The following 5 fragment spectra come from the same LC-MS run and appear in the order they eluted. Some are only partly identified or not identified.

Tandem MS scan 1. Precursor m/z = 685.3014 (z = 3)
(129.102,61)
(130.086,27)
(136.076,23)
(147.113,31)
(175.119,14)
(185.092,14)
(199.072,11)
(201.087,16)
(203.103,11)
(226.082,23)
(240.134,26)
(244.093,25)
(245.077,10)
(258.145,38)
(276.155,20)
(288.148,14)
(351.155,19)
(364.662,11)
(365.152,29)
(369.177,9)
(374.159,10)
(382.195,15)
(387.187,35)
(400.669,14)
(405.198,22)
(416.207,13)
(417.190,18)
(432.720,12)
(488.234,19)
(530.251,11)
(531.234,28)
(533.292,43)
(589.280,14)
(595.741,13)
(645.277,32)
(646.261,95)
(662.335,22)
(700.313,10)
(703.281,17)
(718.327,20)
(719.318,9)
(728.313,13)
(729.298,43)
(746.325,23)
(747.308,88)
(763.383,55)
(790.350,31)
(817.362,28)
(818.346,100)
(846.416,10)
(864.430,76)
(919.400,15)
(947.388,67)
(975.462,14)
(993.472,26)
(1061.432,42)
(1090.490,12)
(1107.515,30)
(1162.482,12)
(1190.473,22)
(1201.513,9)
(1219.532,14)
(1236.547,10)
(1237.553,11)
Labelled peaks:
y_1+ 147.11
y_2+ 276.16
y_3+ 405.20
y_3++ 203.10
y_4+ 533.29
y_5+ 662.34
y_6+ 763.38
y_6++ 382.20
y_7+ 864.43
y_7++ 432.72
y_8+ 993.47
y_9+ 1107.52
y_10+ 1236.55
b_2+ 288.15
b_3+ 416.21
b_4+ 531.23
b_5+ 646.26
b_6+ 747.31
b_6++ 374.16
b_7+ 818.35
b_8+ 947.39
b_9+ 1061.43
b_10+ 1190.47
b_10++ 595.74
y_1-H2O+ 129.10
y_1-NH3+ 130.09
y_2-H2O+ 258.15
y_3-H2O+ 387.19
y_7-H2O+ 846.42
y_8-H2O+ 975.46
y_8-H2O++ 488.23
y_9-NH3+ 1090.49
y_10-NH3+ 1219.53
b_6-H2O+ 729.30
b_6-H2O++ 365.15
b_7-H2O++ 400.67
a_6+ 719.32
a_7+ 790.35
a_10+ 1162.48
internal AE 201.09
internal QN[Deamidated] 244.09
y_10+ isotope 1237.55
Putative IDs:
1. RMQN[Deamidated]DTAENETTEKEEK 65%
2. RMQ[Deamidated]NDTAENETTEKEEK 35%
Protein match: Caldesmon (CALD1, Q05682)

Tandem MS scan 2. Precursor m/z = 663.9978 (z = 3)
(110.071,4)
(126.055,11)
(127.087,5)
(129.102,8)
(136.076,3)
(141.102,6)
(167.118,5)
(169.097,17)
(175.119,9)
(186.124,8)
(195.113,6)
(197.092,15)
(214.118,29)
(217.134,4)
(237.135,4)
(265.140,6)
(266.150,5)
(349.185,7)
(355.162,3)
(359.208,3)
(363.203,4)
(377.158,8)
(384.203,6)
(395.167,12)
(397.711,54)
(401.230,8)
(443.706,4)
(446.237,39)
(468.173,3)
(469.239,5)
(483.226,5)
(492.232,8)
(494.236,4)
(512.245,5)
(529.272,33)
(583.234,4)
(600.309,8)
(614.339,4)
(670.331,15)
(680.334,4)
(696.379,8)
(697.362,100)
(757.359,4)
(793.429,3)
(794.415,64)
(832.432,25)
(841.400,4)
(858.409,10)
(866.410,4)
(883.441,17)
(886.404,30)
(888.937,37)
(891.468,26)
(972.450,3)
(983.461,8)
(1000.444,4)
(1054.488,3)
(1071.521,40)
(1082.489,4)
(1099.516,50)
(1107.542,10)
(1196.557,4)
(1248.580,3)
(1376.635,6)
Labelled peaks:
y_1+ 175.12
y_5+ 529.27
y_5++ 265.14
y_6+ 600.31
y_7+ 697.36
y_7++ 349.19
y_8+ 794.42
y_8++ 397.71
y_9+ 891.47
y_9++ 446.24
y_11+ 1107.54
y_14+ 1376.64
y_17++ 888.94
b_2+ 214.12
b_5+ 614.34
b_8+ 883.44
b_10+ 1099.52
y_5-NH3+ 512.25
y_7-NH3+ 680.33
b_2-NH3+ 197.09
b_8-NH3+ 866.41
b_10-NH3+ 1082.49
a_2+ 186.12
a_10+ 1071.52
internal PA-CO 141.10
internal PP-CO 167.12
internal PA 169.10
internal PP 195.11
internal PPA 266.15
internal PGAQ[Deamidated] 355.16
internal PPPA 363.20
internal PFR 401.23
internal PGDSEP 583.23
internal PFRPGD 670.33
Putative IDs:
1. VNPFRPGDSEPPPAPGAQ[Deamidated]R 99%
PTMs: deamidation on Q18 | Formula: C87H132N26O28 | Precursor error: +0.6 ppm | Protein match: Zyxin (ZYX, Q15942)

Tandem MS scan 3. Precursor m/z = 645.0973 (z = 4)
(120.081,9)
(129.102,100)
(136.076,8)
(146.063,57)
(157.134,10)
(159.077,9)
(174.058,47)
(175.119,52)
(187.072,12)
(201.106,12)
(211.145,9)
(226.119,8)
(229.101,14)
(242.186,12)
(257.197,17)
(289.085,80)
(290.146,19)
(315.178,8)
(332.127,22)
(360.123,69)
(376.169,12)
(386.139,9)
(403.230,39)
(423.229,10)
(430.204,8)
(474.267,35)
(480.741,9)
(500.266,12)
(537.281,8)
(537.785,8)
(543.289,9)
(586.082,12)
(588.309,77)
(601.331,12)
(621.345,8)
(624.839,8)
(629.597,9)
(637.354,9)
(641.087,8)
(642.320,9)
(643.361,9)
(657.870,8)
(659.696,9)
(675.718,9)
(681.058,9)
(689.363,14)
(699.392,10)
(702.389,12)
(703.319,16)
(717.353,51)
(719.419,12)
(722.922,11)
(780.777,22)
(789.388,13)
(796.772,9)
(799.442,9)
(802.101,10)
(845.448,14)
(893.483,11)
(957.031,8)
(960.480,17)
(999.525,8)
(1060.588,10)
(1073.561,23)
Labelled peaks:
y_1+ 175.12
y_2+ 290.15
y_3+ 403.23
y_4+ 474.27
y_5+ 588.31
y_6+ 717.35
y_7+ 845.45
y_7++ 423.23
y_8+ 960.48
y_8++ 480.74
y_9+ 1073.56
y_9++ 537.28
y_10++ 601.33
y_11++ 657.87
y_16+++ 659.70
y_17+++ 702.39
y_20+++ 802.10
b_1+ 174.06
b_2+ 289.09
b_3+ 360.12
a_1+ 146.06
a_3+ 332.13
internal DA-CO 159.08
internal DA 187.07
internal IK 242.19
internal KK 257.20
y_9++ isotope 537.79
Putative IDs:
1. [Acetyl]-MDAIKKKMQM[Oxidation]LKLDKENALDR 50%
2. [Acetyl]-MDAIKKKM[Oxidation]QMLKLDKENALDR 50%

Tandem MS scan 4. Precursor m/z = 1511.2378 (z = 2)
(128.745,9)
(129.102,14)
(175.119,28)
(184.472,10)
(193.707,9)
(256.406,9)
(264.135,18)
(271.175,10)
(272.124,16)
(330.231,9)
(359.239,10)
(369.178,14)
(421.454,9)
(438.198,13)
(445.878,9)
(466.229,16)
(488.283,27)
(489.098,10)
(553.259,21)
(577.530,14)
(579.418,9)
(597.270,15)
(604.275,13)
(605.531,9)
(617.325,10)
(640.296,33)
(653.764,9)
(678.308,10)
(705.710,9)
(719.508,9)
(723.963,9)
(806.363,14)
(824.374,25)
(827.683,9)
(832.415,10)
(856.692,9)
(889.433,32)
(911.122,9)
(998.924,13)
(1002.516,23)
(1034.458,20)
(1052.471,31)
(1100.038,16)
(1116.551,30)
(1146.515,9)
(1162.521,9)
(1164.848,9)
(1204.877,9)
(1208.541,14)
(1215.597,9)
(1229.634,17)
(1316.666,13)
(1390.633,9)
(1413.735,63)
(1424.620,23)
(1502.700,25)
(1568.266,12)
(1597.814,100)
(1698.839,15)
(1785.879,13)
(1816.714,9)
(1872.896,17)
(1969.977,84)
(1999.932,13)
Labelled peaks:
y_1+ 175.12
y_3+ 359.24
y_4+ 488.28
y_5+ 617.33
y_7+ 832.42
y_8+ 889.43
y_9+ 1002.52
y_10+ 1116.55
y_11+ 1229.63
y_12+ 1316.67
y_13+ 1413.74
y_15+ 1597.81
y_16+ 1698.84
y_17+ 1785.88
y_18+ 1872.90
y_19+ 1969.98
b_3+ 369.18
b_4+ 466.23
b_5+ 553.26
b_6+ 640.30
b_8+ 824.37
b_10+ 1052.47
b_14+ 1424.62
y_2-NH3+ 271.18
b_8-H2O+ 806.36
b_10-H2O+ 1034.46
precursor-NH3++ 1502.70
internal PSS 272.12
internal PSPMPS 597.27
Putative IDs:
1. [Gln->pyro-Glu]-QEKPSSPSPMPSSTPSPSLNLGNTEEAIR 90%
PTMs: cyclisation to pyroglutamate on the N-terminus | Formula: C127H205N35O48S | Precursor error: +7.1 ppm | Protein match: Caveolae-associated protein 2 (CAVIN2, O95810)

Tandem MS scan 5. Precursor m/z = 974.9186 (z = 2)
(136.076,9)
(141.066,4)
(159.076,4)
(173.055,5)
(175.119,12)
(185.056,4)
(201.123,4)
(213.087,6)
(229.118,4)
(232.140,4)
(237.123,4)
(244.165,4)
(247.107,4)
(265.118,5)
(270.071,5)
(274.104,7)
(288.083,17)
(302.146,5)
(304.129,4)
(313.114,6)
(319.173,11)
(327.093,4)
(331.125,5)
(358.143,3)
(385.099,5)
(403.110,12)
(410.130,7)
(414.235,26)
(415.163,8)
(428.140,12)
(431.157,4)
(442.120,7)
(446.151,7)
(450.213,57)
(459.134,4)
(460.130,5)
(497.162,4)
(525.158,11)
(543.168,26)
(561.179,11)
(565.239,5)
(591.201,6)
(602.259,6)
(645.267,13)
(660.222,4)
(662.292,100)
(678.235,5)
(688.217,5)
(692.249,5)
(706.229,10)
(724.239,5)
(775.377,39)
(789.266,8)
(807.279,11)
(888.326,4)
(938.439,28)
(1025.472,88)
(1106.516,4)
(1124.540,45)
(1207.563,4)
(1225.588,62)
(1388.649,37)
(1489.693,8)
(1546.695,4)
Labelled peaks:
y_1+ 175.12
y_2+ 232.14
y_3+ 319.17
y_4+ 450.21
y_5+ 565.24
y_6+ 662.29
y_7+ 775.38
y_8+ 938.44
y_9+ 1025.47
y_10+ 1124.54
y_11+ 1225.59
y_12+ 1388.65
y_13+ 1489.69
b_3+ 288.08
b_4+ 403.11
b_5+ 460.13
b_6+ 561.18
b_7+ 724.24
y_3-NH3+ 302.15
y_6-NH3+ 645.27
b_3-H2O+ 270.07
b_4-H2O+ 385.10
b_5-H2O+ 442.12
b_6-H2O+ 543.17
b_7-H2O+ 706.23
b_8-H2O+ 807.28
internal GT-H2O 141.07
internal GT 159.08
internal N[Deamidated]G 173.06
internal TV 201.12
internal PD 213.09
internal TY-CO 237.12
internal TY-H2O 247.11
internal TY 265.12
internal DGT 274.10
internal GDGT 331.13
internal PDMS 431.16
immonium Y 136.08
Putative IDs:
1. DN[Deamidated]GDGTYTVSYLPDMSGR 99%
PTMs: deamidation on N2 | Formula: C81H121N21O33S | Precursor error: +3.6 ppm | Protein match: Filamin-C (FLNC, Q14315)

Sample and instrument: Organism: Homo sapiens. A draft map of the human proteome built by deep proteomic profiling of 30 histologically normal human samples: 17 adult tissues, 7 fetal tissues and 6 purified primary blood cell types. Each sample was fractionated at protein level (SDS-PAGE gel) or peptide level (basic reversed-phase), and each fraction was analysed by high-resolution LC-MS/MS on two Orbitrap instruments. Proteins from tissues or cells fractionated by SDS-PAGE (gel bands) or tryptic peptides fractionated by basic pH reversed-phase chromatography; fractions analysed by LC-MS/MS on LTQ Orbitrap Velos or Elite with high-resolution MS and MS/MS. Experimental condition: clinical group: histologically normal; time: adult; material: gallbladder; extract: basic reversed-phase peptide fractionation; method: basic reversed-phase fractionation, LTQ Orbitrap Elite; fraction: 08. Protease: trypsin. The method of fragmentation was HCD.